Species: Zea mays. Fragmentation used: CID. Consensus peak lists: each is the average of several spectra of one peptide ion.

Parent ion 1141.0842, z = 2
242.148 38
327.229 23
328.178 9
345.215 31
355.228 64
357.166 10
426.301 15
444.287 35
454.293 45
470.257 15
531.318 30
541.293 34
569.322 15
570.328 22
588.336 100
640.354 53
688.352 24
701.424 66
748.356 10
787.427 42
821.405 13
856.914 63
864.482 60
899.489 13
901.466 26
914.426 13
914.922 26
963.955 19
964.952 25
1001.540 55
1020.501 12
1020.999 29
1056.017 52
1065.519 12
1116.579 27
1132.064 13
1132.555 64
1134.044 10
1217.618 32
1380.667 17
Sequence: AVALVDAFNYTDHYLGSVLGR [99%]
Modifications: none; Chemical formula: C104H157N27O31; Theoretical neutral mass: 2280.1539 Da; Bonds covered: 17 of 20; Residues whose order the peaks leave open: A1-V2, L19-R21
Assigned peaks:
588.336 y6
701.424 y7
355.228 b4
1132.555 p-NH3++
856.914 y15++
864.482 y8
1001.540 y9
640.354 b7
1056.017 y19++
454.293 b5
787.427 b8
242.148 b3
444.287 y4
1217.618 y11
345.215 y3
531.318 y5
1116.579 y10
914.922 y16++ M+1
901.466 b9
327.229 a4
570.328 y6-H2O
963.955 y17++
1380.667 y12
569.322 b6
426.301 a5
1132.064 p-H2O++
914.426 y16++
821.405 y14++
1020.501 y18++
328.178 LVD internal